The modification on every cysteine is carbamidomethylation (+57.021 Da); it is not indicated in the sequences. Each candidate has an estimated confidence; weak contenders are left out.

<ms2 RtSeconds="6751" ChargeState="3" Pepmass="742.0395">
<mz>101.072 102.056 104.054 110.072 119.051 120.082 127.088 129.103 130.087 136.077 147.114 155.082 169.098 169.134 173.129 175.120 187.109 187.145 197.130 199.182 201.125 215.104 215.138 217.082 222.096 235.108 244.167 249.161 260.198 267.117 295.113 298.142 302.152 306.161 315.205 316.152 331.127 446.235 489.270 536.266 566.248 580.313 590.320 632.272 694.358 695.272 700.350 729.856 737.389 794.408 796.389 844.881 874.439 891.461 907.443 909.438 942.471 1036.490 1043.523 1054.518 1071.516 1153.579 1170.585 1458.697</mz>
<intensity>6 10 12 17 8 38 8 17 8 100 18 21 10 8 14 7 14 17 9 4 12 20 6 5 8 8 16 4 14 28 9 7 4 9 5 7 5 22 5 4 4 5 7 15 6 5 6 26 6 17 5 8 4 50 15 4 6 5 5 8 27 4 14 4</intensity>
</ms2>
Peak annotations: imm. E = 102.056, imm. H = 110.072, imm. F = 120.082, internal PG-28 = 127.088, y1-18 = 129.103, y1-17 = 130.087, imm. Y = 136.077, y1 = 147.114, internal PG = 155.082, a2 = 173.129, b2 = 201.125, y2 = 260.198, internal PGF = 302.152, internal TND = 331.127, y8^2 = 446.235, y4 = 489.270, b9^2 = 536.266, b5 = 580.313, y5 = 590.320, internal PGFTND = 632.272, b6 = 694.358, y6 = 737.389, y7 = 794.408, y8-17 = 874.439, y8 = 891.461, b8 = 942.471, a9 = 1043.523, y9 = 1054.518, b9 = 1071.516, b10 = 1170.585
Peptide matches:
1) SLIEHNTFEVYPGFTNDLK | 0.99
Mods: none
Formula: C102H150N24O32
Error: +5.3 ppm
Intensity explained: 61%
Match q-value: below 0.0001
From protein: Uncharacterized protein (CAALFM_C105660CA, A0A1D8PDK7)
Precursor neutral mass: 2223.097 Da
Order not shown by the fragments: S1-L2, I3-H5, T7-F8, N16-D17

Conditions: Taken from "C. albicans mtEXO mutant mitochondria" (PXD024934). Taxon: Candida albicans. Isolated mitochondria; filter-aided sample preparation with trypsin digestion on 30 kDa spin filters; LC-MS/MS on an LTQ Orbitrap Elite. Sample details: material: isolated mitochondria; extract: FASP trypsin digest. The proteins were cleaved with trypsin. Fragment spectra were generated by HCD and measured on LTQ Orbitrap Elite.